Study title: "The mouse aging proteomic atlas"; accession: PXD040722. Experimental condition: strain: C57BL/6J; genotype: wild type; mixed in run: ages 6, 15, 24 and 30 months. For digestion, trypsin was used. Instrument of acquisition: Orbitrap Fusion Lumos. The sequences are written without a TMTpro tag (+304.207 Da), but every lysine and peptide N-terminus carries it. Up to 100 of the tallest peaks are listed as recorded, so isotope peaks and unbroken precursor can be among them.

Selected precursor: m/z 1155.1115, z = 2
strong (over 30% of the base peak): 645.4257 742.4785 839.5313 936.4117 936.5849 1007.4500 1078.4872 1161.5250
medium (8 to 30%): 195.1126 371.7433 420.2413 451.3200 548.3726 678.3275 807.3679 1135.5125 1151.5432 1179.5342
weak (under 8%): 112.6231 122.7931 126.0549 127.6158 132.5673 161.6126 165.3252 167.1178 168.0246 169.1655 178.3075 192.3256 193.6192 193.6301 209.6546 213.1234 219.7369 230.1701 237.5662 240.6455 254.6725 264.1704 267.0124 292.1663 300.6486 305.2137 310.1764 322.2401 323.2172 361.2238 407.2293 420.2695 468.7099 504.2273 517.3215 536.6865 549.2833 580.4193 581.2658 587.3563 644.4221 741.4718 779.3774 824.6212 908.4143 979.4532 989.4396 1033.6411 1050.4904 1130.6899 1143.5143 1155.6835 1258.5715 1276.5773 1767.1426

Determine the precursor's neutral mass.
Evaluating 2 × (m/z − 1.00728) gives 2308.208 Da.

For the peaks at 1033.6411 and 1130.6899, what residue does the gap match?
The match is proline (P): gap 97.0488, residue mass 97.0528.

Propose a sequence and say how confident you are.
DEEEEAATPPPPPPPK, probability 99%

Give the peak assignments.
- int(PP-CO), 167.1178
- int(PP), 195.1126
- int(PPP), 292.1663
- whole tag, 305.2137
- b1, 420.2413
- y1, 451.3200
- y2, 548.3726
- b2, 549.2833
- y3, 645.4257
- b3, 678.3275
- y4, 742.4785
- a4, 779.3774
- b4, 807.3679
- y5, 839.5313
- a5, 908.4143
- b5, 936.4117
- y6, 936.5849
- a6, 979.4532
- b6-H2O, 989.4396
- b6, 1007.4500
- y7, 1033.6411
- a7, 1050.4904
- b7, 1078.4872
- y8, 1130.6899
- a8, 1151.5432
- b8-H2O, 1161.5250
- b8, 1179.5342
- b9-H2O, 1258.5715
- b9, 1276.5773

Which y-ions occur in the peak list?
y1, y2, y3, y4, y5, y6, y7 and y8.